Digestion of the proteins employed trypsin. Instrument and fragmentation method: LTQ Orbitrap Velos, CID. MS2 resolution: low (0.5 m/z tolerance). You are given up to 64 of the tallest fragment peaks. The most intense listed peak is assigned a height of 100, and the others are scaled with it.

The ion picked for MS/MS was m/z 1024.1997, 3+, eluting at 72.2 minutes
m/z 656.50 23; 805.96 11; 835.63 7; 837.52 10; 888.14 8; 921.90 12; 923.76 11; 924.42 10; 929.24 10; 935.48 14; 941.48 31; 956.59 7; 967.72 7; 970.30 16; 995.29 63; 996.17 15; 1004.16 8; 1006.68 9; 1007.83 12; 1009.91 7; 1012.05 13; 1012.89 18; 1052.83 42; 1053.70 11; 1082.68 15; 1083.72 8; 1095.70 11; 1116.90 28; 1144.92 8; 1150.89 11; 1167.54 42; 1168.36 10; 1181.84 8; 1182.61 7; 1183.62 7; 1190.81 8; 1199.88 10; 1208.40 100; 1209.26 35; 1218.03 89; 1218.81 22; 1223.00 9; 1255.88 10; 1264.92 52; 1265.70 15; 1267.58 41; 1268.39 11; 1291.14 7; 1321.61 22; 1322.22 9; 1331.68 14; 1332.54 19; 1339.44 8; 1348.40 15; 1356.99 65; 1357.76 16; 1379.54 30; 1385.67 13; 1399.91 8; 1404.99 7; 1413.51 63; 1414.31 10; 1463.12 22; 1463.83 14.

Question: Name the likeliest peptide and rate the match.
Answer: YSGTEVTTKDGEEYLIVREEDILAIVK
Estimated confidence: secure

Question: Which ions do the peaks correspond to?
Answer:
  656.50 y6
  837.52 b15²⁺ or y14²⁺
  888.14 y23³⁺
  967.72 b9
  995.29 y17²⁺
  1052.83 y18²⁺
  1082.68 b10
  1083.72 b10 iso1
  1116.90 y19²⁺
  1150.89 b20²⁺
  1167.54 y20²⁺
  1208.40 b21²⁺
  1218.03 y21²⁺
  1264.92 b22²⁺
  1267.58 y22²⁺
  1321.61 b23²⁺
  1331.68 y23²⁺
  1356.99 b24²⁺
  1413.51 b25²⁺
  1463.12 b26²⁺